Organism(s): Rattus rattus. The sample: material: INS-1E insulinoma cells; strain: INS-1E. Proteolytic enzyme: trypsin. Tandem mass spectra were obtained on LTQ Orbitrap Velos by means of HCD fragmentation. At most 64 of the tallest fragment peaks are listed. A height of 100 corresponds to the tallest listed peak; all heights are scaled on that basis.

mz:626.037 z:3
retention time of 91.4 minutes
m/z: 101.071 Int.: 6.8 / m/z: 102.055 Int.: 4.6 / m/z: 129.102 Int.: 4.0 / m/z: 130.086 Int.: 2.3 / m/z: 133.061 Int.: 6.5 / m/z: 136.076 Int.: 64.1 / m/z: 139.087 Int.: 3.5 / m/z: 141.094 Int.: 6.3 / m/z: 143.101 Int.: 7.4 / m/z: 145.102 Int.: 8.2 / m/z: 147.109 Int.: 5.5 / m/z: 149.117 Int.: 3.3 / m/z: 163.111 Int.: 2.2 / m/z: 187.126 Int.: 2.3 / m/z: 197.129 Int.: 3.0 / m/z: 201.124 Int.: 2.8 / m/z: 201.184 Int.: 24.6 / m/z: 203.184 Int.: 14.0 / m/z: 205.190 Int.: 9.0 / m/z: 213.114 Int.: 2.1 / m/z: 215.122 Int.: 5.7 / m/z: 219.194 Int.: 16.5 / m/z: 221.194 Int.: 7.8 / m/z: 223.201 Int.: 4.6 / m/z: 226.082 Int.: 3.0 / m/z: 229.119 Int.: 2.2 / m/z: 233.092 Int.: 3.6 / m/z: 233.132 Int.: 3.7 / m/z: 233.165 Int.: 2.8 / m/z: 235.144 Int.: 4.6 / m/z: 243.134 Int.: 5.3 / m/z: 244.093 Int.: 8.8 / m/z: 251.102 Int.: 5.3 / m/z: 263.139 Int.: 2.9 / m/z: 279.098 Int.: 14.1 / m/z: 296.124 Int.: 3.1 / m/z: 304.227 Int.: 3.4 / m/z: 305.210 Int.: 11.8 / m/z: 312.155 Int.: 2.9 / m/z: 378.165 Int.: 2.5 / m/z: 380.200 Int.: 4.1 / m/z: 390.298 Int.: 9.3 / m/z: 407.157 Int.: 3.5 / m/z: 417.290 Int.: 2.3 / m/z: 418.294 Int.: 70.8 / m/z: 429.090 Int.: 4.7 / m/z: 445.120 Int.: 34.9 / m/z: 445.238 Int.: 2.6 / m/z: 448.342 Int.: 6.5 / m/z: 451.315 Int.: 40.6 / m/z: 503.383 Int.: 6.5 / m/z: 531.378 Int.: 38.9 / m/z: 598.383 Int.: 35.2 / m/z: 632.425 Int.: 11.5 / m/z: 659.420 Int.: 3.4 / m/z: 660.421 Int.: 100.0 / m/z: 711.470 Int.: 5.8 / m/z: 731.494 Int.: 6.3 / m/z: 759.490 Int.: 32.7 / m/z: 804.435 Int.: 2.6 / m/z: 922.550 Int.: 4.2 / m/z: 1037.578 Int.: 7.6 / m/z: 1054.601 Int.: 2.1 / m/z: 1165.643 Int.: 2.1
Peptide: (itraq8)-LLEVYDQLFK(itraq8) (prob. 0.99)
Modifications: an iTRAQ 8-plex tag on the N-terminus and an iTRAQ 8-plex tag on K10; Chemical formula: C75[13C]14H142N18[15N]2O23; Monoisotopic mass: 1875.0967 Da; Share of listed intensity explained: 69%; Backbone bonds with an ion: 9 of 9; From protein: Nuclear pore complex protein Nup155 (Nup155, P37199); Residues: 1298-1307; Neutral mass: 1875.089 Da; Stretches of unproven order: none
Fragment annotation:
mz,ion
101.071,Q immonium
102.055,E immonium
136.076,Y immonium
201.124,internal-EV-CO
229.119,internal-EV
235.144,internal-VY-CO
243.134,internal-LE
244.093,internal-DQ
251.102,internal-YD-CO
263.139,internal-VY
279.098,internal-YD
305.210,whole tag
378.165,internal-VYD
390.298,a1
407.157,internal-YDQ
418.294,b1
451.315,y1
503.383,a2
531.378,b2
598.383,y2
632.425,a3
660.421,b3
711.470,y3
731.494,a4
759.490,b4
922.550,b5
1037.578,b6
1165.643,b7